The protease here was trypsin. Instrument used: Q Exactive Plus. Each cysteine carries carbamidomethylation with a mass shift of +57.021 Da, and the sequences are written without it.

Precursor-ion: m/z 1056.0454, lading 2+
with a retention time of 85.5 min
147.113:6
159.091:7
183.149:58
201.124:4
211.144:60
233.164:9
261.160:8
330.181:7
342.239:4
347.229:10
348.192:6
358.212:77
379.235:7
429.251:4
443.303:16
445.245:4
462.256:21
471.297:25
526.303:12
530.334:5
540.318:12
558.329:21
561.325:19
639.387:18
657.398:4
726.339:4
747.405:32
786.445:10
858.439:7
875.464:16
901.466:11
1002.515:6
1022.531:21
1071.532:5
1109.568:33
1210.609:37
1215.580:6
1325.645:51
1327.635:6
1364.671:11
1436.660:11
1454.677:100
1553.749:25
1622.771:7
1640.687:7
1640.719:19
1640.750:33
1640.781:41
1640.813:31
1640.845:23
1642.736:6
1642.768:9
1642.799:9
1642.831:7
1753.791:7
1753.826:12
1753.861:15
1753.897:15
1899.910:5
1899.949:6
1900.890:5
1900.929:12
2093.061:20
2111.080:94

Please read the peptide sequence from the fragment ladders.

Given a precursor m/z of 1056.0454 and a charge of 2+, the neutral mass equals 2110.076 Da.

Start at 19.018 (water plus a proton) and follow the y series from the C-terminus:
y1 147.113: +128.095 = K
y3 347.229: +200.116 = tentatively L/I + S, or T + V, order unknown
y4 462.256: +115.027 = D
y5 561.325: +99.069 = V
y6 747.405: +186.080 = W
y7 875.464: +128.059 = Q
y8 1022.531: +147.067 = F
y9 1109.568: +87.037 = S
y10 1210.609: +101.041 = T
y11 1325.645: +115.036 = D
y12 1454.677: +129.032 = E
y13 1553.749: +99.072 = V
y14 1640.781: +87.032 = S
y15 1753.861: +113.080 = L/I
y16 1900.929: +147.068 = F
From: last y ion; to: whole peptide (MH+); difference: 210.15 = tentatively L/I + P, order unknown

b ladder, starting at 1.007 for a proton, read from the N-terminus:
b2 211.144: +210.137 = tentatively L/I + P, order unknown
b3 358.212: +147.068 = F
b4 471.297: +113.085 = L/I
b5 558.329: +87.032 = S
b6 657.398: +99.069 = V
b7 786.445: +129.047 = E
b8 901.466: +115.021 = D
b9 1002.515: +101.049 = T
b? 1364.671: +362.156 = unidentified residues

Reading, N- to C-terminus: (210.137 Da)FLSVEDTSFQWVD(200.116 Da)K (unresolved stretches are given as masses). Each L may be isoleucine.

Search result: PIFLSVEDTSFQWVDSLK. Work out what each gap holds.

210.137 = PI (calculated 210.137)
200.116 = SL (calculated 200.116)
Peptide mass: 2110.062 Da (calculated).

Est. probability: 99%
Explained peaks:
147.113: y1+
347.229: y3+
462.256: y4+
561.325: y5+
747.405: y6+
875.464: y7+
1022.531: y8+
1109.568: y9+
1210.609: y10+
1325.645: y11+
1454.677: y12+
1553.749: y13+
1640.781: y14+
1753.861: y15+
1900.929: y16+
211.144: b2+
358.212: b3+
471.297: b4+
558.329: b5+
657.398: b6+
786.445: b7+
901.466: b8+
1002.515: b9+
1364.671: b12+
858.439: y7-NH3+
1436.660: y12-H2O+
1622.771: y14-H2O+
540.318: b5-H2O+
639.387: b6-H2O+
1071.532: b10-H2O+
183.149: a2+
443.303: a4+
530.334: a5+
2111.080: precursor+
201.124: int. LS
233.164: int. IF-CO
261.160: int. IF
330.181: int. FLS-H2O
348.192: int. FLS
159.091: immonium W